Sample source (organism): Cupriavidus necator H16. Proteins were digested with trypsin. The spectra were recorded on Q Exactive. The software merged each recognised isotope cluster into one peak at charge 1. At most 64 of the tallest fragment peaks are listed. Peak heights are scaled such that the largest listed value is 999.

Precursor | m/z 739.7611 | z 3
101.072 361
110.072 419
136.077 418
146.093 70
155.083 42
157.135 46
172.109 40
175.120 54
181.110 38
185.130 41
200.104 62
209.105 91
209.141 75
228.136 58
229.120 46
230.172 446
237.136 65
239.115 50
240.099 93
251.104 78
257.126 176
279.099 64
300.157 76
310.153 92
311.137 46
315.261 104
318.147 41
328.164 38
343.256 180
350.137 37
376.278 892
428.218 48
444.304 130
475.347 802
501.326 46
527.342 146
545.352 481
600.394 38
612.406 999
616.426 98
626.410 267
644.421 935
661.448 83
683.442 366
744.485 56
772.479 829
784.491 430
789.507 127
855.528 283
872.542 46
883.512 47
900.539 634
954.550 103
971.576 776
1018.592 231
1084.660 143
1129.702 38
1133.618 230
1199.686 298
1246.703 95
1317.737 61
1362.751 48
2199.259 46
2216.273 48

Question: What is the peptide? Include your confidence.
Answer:
* [+229.1629]-ITTVQQAIDYATAHVK[+229.1629], 0.99

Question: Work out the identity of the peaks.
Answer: 612.406 is y3, 644.421 is b4, 376.278 is y1, 772.479 is b5, 475.347 is y2, 971.576 is b7, 900.539 is b6, 545.352 is b3, 230.172 is intact tag, 784.491 is y5, 110.072 is imm. H, 136.077 is imm. Y, 683.442 is y4, 101.072 is imm. Q, 1199.686 is b9, 855.528 is y6, 626.410 is b4-H2O, 1018.592 is y7, 1133.618 is y8, 343.256 is b1, 257.126 is int. QQ, 527.342 is b3-H2O, 1084.660 is b8, 444.304 is b2, 315.261 is a1, 954.550 is b7-NH3, 616.426 is a4, 1246.703 is y9, 310.153 is int. TAH, 209.105 is int. AH, 251.104 is int. DY-CO, 300.157 is int. AID, 209.141 is int. HV-CO, 237.136 is int. HV, 279.099 is int. DY, 200.104 is int. QA, 1317.737 is y10, 228.136 is int. VQ, 744.485 is a5, 428.218 is int. QAID, 1362.751 is b10, 883.512 is b6-NH3, 157.135 is int. AI-CO, 872.542 is a6, 229.120 is int. ID, 185.130 is int. AI, 172.109 is int. QA-CO, 328.164 is int. QQA, 181.110 is int. AH-CO, 350.137 is int. DYA

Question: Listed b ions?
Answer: b1, b2, b3, b4, b5, b6, b7, b8, b9 and b10.

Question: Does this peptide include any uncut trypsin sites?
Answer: No.

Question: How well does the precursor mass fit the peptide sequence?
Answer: The m/z should be 739.7596 in theory, so the error is +2.0 ppm.

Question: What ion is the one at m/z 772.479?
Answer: Assignment for m/z 772.479: b5, i.e. the first 5 residues (ITTVQ), charge 1+.